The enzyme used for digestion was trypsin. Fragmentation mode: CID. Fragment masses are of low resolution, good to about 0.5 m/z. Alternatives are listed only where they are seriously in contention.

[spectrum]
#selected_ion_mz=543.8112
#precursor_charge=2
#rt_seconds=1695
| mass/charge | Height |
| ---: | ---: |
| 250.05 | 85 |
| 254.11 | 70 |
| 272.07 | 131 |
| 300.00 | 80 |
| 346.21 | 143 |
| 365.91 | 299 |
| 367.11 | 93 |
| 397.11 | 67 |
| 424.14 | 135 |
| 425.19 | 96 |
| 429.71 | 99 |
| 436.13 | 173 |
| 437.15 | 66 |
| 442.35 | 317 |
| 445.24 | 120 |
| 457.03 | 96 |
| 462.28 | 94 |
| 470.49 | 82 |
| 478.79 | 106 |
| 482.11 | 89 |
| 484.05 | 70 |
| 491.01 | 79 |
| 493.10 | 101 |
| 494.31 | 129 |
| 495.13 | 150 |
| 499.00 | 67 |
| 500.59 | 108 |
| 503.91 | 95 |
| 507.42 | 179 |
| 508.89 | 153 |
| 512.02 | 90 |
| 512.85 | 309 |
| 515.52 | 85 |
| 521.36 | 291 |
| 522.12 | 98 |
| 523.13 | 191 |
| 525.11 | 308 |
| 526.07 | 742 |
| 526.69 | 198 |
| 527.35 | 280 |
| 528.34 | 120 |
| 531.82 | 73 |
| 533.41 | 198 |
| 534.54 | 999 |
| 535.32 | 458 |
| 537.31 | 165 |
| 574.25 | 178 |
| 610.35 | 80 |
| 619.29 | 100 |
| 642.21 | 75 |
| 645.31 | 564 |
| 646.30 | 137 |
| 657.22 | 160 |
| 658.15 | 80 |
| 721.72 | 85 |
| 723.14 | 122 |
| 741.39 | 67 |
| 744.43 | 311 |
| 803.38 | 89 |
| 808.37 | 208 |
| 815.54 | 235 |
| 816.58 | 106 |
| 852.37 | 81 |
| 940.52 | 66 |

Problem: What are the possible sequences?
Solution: ATVAVAEVQAK (99%)

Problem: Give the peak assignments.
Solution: b3-H2O at 254.11, b3 at 272.07, y3 at 346.21, b5 at 442.35, y4 at 445.24, prec-H2O^2 at 534.54, y5 at 574.25, b7 at 642.21, y6 at 645.31, y6 isotope at 646.30, b8 at 741.39, y7 at 744.43, y8 at 815.54, y8 isotope at 816.58, b9-NH3 at 852.37, b10 at 940.52

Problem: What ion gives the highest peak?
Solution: Assignment for m/z 534.54: prec-H2O^2, i.e. the whole peptide after loss of water.

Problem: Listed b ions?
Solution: b3, b5, b7, b8 and b10.

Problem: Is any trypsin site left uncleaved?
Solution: Missed cleavages: none.

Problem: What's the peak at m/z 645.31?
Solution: The signal at m/z 645.31 corresponds to y6, namely the last 6 residues (AEVQAK), charge 1+.